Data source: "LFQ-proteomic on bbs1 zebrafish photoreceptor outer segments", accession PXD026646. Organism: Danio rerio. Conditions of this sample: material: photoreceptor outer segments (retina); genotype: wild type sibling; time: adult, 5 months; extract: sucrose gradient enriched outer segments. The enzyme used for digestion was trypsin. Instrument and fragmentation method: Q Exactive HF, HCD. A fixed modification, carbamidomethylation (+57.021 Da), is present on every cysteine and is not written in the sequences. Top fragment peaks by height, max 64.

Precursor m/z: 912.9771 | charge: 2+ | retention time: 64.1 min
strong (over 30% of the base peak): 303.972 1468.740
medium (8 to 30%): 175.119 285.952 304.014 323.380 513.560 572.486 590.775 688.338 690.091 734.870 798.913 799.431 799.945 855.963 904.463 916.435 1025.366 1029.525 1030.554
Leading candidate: DLKPENVLLDNEGNVR
Estimated probability: 90%
PTMs: none
Theoretical neutral mass: 1823.9377 Da
Cleavages seen: 6 of 15
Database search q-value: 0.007
Order taken from the database: D1-L2, P4-V7, L9-D10, N11-V15
Fragment assignments: y1 175.12, y6 688.34, y13++ 734.87, y14++ 798.91, precursor-NH3++ 904.46, y8 916.44, y9 1029.53, y13 1468.74